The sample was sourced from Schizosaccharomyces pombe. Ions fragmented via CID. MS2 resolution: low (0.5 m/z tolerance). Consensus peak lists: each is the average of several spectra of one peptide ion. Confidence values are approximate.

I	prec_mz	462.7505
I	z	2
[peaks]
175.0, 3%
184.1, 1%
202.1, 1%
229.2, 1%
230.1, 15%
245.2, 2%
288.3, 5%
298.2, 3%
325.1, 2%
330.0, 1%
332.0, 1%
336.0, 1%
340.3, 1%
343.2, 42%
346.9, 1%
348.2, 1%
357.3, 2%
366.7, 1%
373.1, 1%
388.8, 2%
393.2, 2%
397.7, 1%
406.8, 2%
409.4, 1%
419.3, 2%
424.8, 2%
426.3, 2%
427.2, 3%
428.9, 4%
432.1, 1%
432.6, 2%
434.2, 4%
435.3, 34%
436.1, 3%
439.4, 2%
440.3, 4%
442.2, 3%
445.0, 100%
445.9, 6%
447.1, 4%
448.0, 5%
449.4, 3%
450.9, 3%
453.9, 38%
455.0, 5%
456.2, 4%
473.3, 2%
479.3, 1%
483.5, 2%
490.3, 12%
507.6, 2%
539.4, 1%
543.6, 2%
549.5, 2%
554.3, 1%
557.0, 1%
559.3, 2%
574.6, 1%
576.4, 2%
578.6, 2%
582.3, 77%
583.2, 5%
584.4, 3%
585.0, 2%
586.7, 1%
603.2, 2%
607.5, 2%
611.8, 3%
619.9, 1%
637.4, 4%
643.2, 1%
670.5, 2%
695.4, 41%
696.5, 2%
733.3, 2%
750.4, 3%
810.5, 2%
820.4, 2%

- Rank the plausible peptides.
  NDLFFLR, high, 99%

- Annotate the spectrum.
  582.3 y4; 343.2 b3; 695.4 y5; 453.9 p-H2O^2; 435.3 y3; 230.1 b2; 490.3 b4; 583.2 y4 isotope; 288.3 y2; 637.4 b5; 750.4 b6; 436.1 y3 isotope; 175.0 y1; 696.5 y5 isotope; 473.3 b4-NH3

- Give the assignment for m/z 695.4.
  m/z: 695.4 | Ion: y5 | Description: the last 5 residues (LFFLR), charge 1+

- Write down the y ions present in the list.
  y1, y2, y3, y4 and y5.

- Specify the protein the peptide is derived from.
  Uncharacterized protein C106.19 (SPBC106.19, Q10340), residues 480 to 486.